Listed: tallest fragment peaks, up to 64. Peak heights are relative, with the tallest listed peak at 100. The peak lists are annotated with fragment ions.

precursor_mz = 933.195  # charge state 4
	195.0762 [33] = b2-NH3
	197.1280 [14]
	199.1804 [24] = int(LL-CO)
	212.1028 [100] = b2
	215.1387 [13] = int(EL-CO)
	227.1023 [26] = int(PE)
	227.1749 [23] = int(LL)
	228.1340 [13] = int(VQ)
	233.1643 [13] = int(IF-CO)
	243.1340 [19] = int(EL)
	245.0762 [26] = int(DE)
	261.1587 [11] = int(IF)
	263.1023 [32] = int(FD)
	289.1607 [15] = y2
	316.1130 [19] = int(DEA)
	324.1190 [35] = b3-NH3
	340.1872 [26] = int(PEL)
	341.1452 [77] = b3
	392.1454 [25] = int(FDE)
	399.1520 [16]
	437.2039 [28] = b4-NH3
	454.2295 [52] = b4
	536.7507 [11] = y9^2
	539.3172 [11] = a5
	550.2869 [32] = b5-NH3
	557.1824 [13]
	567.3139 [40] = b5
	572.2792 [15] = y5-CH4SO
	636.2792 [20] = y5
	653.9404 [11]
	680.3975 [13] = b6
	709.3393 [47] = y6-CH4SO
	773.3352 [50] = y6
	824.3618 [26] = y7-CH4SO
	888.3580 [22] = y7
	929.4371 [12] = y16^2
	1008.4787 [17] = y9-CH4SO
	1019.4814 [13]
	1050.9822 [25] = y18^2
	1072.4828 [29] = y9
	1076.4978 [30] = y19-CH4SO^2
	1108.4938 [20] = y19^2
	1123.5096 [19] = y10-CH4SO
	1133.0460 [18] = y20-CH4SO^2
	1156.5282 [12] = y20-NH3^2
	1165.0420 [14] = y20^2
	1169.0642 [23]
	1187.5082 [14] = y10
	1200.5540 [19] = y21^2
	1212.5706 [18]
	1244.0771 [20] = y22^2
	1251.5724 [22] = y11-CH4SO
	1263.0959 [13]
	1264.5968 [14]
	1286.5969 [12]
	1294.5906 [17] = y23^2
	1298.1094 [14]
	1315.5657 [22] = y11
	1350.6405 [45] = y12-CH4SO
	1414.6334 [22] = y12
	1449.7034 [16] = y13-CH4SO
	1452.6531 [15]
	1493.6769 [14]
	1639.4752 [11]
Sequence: NPELLIFDEATSALDNESEKVVQDAIDHAM[Oxidation]ENR (very high, 99%)
Mods: oxidation on M30 | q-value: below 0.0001 | Organism: Chlorobaculum tepidum | Observed mass: 3728.751 Da | Order not fixed by the main ion series: N1-P2, F7-A10, N16-E17, S18-V21, A25-I26, A29-E31, N32-R33

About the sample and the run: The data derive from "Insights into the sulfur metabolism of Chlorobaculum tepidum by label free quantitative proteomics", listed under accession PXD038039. Source organism: Chlorobaculum tepidum TLS. Experimental condition: material: whole cell lysate; time: 40 hours post incubation. enzyme=trypsin. Fragmentation technique: HCD.